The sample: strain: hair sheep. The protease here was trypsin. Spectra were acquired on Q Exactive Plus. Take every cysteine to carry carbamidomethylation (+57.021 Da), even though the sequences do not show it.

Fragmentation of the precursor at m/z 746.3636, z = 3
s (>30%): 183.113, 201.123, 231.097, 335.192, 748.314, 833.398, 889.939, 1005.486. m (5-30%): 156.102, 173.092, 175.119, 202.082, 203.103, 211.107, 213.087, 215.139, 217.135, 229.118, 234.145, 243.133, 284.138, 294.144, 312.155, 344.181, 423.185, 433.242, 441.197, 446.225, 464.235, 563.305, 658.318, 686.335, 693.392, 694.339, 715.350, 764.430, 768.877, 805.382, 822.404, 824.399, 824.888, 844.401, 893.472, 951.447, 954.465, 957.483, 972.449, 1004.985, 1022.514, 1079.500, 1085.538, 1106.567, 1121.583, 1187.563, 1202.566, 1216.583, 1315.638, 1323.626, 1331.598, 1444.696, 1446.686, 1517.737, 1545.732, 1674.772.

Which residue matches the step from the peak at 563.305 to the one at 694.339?
A gap of 131.034 fits methionine (M), residue mass 131.040.

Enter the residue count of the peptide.
20 residues long.

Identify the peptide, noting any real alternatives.
EVTELEGRPFGAEQMVETSK
Confidence in the match: high
Other candidates: n/a

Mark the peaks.
- a2, 201.12
- internal TE-CO, 203.10
- b2-H2O, 211.11
- internal TE-H2O, 213.09
- internal EL-CO, 215.14
- b2, 229.12
- internal TE, 231.10
- y2, 234.15
- internal EL, 243.13
- b3-H2O, 312.16
- y3, 335.19
- internal TEL, 344.18
- b4-H2O, 441.20
- y4-H2O, 446.23
- y4, 464.24
- y5, 563.31
- y6, 694.34
- y14++, 768.88
- y7-NH3, 805.38
- y7, 822.40
- y15-H2O++, 824.40
- y15-NH3++, 824.89
- y15++, 833.40
- y16++, 889.94
- y8, 951.45
- y17++, 954.47
- y18++, 1004.99
- y18++ 13C, 1005.49
- y10, 1079.50
- y12, 1323.63
- b15, 1674.77

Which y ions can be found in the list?
y2, y3, y4, y5, y6, y7, y8, y10, y12, y14, y15, y16, y17 and y18.